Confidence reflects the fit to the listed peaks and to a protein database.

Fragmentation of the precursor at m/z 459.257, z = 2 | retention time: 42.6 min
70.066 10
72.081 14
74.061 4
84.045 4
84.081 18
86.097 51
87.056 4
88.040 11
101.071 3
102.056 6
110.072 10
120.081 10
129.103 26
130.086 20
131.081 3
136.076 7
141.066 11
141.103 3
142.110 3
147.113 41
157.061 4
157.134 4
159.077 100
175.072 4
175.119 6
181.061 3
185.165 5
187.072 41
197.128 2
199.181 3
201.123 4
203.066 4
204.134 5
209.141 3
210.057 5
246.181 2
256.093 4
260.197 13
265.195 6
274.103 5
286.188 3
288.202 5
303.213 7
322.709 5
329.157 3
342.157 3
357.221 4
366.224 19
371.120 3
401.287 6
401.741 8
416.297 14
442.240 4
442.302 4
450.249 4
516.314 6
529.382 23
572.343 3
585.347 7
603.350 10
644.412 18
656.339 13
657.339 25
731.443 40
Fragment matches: 147.113 (y1 +K) | 303.213 (y2 +R) | 416.297 (y3 +I) | 529.382 (y4 +L) | 265.195 (y4^2+) | 644.412 (y5 +D) | 322.709 (y5^2+) | 731.443 (y6 +S) | 366.224 (y6^2+) | 187.072 (b2 +GE) | 274.103 (b3 +S) | 129.103 (y1-H2O) | 130.086 (y1-NH3) | 286.188 (y2-NH3) | 357.221 (y6-H2O^2+) | 256.093 (b3-H2O) | 371.120 (b4-H2O) | 159.077 (a2) | 450.249 (p-H2O^2+) | 175.072 (internal SD-CO) | 203.066 (internal SD) | 84.045 (imm. E-H2O) | 84.081 (imm. K-NH3) | 86.097 (imm. L/I) | 88.040 (imm. D) | 102.056 (imm. E)
Best candidate: GESDLIRK (very high, 99%)
Elemental formula: C38H68N12O14 | Calculated monoisotopic mass: 916.4978 Da | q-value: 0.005 | From protein: Calcium-transporting ATPase (mca-2, O76833) | Organism: Caenorhabditis elegans | Termini: one end was not made by the enzyme | Order taken from the database: G1-E2

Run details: Species in the dataset: Caenorhabditis elegans and Homo sapiens. Proteins were proteolysed with trypsin. Instrument: Q Exactive HF (fragmentation by HCD).